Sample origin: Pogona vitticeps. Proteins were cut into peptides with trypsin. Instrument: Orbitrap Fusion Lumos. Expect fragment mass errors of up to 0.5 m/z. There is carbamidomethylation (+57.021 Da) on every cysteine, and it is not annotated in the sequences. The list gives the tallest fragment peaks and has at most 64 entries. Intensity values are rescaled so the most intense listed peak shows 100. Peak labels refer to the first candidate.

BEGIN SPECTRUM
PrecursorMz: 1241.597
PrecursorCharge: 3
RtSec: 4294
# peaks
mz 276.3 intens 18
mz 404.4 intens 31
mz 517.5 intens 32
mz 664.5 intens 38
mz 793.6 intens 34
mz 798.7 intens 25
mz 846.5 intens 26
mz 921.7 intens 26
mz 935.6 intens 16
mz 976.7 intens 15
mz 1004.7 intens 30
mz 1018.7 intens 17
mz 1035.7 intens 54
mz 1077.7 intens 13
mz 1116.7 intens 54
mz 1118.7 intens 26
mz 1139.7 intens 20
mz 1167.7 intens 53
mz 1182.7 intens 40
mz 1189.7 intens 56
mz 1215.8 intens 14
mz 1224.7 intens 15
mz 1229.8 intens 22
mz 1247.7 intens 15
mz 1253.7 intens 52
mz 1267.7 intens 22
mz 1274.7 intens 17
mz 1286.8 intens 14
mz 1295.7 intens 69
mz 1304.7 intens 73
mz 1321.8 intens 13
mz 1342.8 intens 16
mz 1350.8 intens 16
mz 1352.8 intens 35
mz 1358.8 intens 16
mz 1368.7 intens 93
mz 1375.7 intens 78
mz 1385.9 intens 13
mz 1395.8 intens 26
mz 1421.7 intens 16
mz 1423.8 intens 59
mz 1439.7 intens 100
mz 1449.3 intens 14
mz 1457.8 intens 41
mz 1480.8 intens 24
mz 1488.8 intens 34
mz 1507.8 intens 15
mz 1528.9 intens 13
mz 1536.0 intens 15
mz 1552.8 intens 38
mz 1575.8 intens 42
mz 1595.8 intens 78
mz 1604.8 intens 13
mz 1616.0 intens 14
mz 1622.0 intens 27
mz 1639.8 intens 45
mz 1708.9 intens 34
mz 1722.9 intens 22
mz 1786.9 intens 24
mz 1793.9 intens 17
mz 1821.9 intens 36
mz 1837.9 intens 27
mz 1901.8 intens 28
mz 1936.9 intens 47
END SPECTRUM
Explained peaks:
y2 +TR: 276.3
y3 +Q: 404.4
y4 +L: 517.5
y5 +F: 664.5
y6 +E: 793.6
y7 +Q: 921.7
y8 +N: 1035.7
y9 +M(+15.99): 1182.7
y10 +A: 1253.7
y11 +D: 1368.7
y12 +A: 1439.7
y13 +L: 1552.8
y14 +S: 1639.8
y15 +F: 1786.9
y16 +D: 1901.8
b8: 846.5
b10 +SA: 1004.7
b11 +Y: 1167.7
b12 +Q: 1295.7
b13 +G: 1352.8
b14 +A: 1423.8
b15 +G: 1480.8
b16 +D: 1595.8
b16++: 798.7
b17 +L: 1708.9
b18 +L: 1821.9
b19 +D: 1936.9
y8-NH3: 1018.7
y11-H2O: 1350.8
y12-H2O: 1421.7
a10: 976.7
a11: 1139.7
a12: 1267.7
y25++ or a14: 1395.8
Match: ASYSAPLRSAYQGAGDLLDFSLADAM(+15.99)NQEFLQTR - 99%
Modified residues: oxidation on M26 | Source protein: Desmin (DES, A0A6J0THG0) | Protein's organism: Pogona vitticeps | Precursor neutral mass: 3721.769 Da